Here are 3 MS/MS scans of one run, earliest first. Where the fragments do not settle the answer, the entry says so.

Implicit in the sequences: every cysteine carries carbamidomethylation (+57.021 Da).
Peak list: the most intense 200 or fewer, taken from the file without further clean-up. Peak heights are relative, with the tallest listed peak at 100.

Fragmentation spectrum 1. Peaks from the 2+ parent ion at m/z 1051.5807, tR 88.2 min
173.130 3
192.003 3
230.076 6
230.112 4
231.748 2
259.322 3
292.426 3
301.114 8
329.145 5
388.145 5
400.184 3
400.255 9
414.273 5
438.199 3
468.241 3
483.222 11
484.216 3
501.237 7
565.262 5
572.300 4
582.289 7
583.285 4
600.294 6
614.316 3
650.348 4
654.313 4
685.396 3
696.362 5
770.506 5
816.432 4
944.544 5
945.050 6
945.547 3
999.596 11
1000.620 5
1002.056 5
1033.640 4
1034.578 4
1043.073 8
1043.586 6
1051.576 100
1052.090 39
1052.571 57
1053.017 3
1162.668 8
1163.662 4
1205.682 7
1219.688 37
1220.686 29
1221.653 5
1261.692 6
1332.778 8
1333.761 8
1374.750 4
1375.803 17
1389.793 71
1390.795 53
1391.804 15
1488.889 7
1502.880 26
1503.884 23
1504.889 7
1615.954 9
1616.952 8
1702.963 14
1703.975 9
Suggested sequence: VN[+0.9840]NASLIGLGYTQTLRPGVK
P(correct): 95%
Runners-up: VNN[+0.9840]ASLIGLGYTQTLRPGVK, probability 5%
The doubt is over which residue is modified.
Mods: deamidation on N2; Organism: Homo sapiens; Order not fixed by the main ion series: T12-Q13, T14-R16, P17-K20
Fragment annotation under the best match:
1389.793 → y13
1390.795 → y13 isotope
1219.688 → y11
1220.686 → y11 isotope
1502.880 → y14
1503.884 → y14 isotope
1391.804 → y13 2nd isotope
1702.963 → y16
999.596 → y9
1703.975 → y16 isotope
400.255 → y4
1615.954 → y15
1332.778 → y12
1162.668 → y10
1043.073 → parent-NH3++
1616.952 → y15 isotope
301.114 → N[+0.9840]NA internal
1504.889 → y14 2nd isotope
582.289 → b6-H2O
945.050 → y18++ isotope
600.294 → b6
329.145 → b3
696.362 → b7-NH3
944.544 → y18++
388.145 → N[+0.9840]NAS internal
770.506 → y7
1002.056 → y19++
583.285 → b6-NH3
1163.662 → y10 isotope
230.112 → TQ internal
400.184 → b4
945.547 → y18++ 2nd isotope

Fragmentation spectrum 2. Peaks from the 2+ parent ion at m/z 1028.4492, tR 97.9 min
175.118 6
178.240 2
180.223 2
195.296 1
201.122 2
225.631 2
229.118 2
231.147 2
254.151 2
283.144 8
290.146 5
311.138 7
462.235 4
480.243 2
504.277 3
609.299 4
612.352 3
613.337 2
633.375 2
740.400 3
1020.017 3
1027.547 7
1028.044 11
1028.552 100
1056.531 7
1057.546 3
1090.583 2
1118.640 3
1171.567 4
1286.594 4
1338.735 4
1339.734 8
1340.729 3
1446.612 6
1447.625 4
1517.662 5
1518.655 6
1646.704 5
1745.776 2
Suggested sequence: FYVEACDDGAD[-18.0106]DVLTIDR
P(correct): 40%
Runners-up: FYVEACDDGADD[-18.0106]VLTIDR, probability 40%
The doubt is over which residue is modified.
Organism: Homo sapiens
Fragment annotation under the best match:
283.144 → a2
311.138 → b2
1056.531 → y10
1446.612 → y13
1518.655 → y14 isotope
175.118 → y1
1517.662 → y14
1646.704 → y15
290.146 → y2
1286.594 → y12
1447.625 → y13 isotope
1171.567 → y11
504.277 → y4
229.118 → VE internal
1745.776 → y16
201.122 → VE-CO internal

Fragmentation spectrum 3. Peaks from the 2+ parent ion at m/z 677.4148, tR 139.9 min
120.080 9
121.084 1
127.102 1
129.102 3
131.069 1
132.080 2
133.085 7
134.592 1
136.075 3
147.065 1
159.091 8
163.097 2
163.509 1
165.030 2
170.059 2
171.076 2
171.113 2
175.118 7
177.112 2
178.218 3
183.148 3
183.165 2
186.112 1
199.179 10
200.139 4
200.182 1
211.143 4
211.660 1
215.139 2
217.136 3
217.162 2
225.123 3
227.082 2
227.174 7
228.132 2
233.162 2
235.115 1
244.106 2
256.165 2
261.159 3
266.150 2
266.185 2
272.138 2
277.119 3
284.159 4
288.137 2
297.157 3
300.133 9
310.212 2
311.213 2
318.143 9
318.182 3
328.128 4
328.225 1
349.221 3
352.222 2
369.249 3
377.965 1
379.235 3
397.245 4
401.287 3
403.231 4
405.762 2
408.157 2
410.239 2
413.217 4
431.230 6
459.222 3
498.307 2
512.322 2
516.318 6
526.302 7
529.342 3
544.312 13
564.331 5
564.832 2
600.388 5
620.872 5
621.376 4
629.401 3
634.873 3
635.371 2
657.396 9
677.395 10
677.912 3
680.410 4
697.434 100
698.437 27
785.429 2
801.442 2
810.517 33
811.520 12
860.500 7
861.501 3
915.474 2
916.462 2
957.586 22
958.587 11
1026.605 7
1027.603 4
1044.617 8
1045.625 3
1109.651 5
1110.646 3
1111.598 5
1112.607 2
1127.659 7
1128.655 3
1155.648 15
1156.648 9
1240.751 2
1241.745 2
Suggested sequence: LLTS[-18.0106]FLPAQLLR
P(correct): 60%
Runners-up: LLT[-18.0106]SFLPAQLLR, probability 30%
The doubt is over which residue is modified.
Organism: Homo sapiens
Fragment annotation under the best match:
697.434 → y6
810.517 → y7
698.437 → y6 isotope
957.586 → y8
544.312 → b5
811.520 → y7 isotope
958.587 → y8 isotope
199.179 → a2
318.143 → TS[-18.0106]F internal
300.133 → TS[-18.0106]F-H2O internal
657.396 → b6
120.080 → immonium F
526.302 → b5-H2O
1127.659 → y10
227.174 → b2
1026.605 → y9
175.118 → y1
431.230 → LTS[-18.0106]F internal
516.318 → a5
564.331 → y10++
620.872 → y11++
1109.651 → y10-H2O
600.388 → y5
680.410 → y6-NH3
211.143 → LP internal
1027.603 → y9 isotope
621.376 → y11++ isotope
397.245 → b4
284.159 → LTS[-18.0106] internal
349.221 → y6++
297.157 → PAQ internal
369.249 → a4
1128.655 → y10 isotope
1110.646 → y10-H2O isotope
629.401 → a6
183.148 → LP-CO internal
401.287 → y3
261.159 → FL internal
379.235 → b4-H2O
529.342 → y4
266.150 → LTS[-18.0106]-H2O internal
233.162 → FL-CO internal
171.076 → TS[-18.0106] internal
1240.751 → y11
405.762 → y7++
564.832 → y10++ isotope
310.212 → b3-H2O
215.139 → LT internal
410.239 → LPAQ internal
1241.745 → y11 isotope
512.322 → y4-NH3
200.182 → a2 isotope
328.225 → b3
121.084 → immonium F isotope

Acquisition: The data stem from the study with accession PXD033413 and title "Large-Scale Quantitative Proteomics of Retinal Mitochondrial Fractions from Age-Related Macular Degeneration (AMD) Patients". Organism: Homo sapiens. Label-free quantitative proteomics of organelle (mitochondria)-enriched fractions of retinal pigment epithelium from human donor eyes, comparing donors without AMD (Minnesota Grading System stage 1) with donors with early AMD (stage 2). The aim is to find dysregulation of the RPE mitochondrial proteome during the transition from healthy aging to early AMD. Conditions of this sample: material: retinal pigment epithelium, organelle-enriched fraction; clinical group: no AMD (Minnesota Grading System stage 1). The sample was digested using trypsin. Note that the instrument was Orbitrap Fusion Lumos.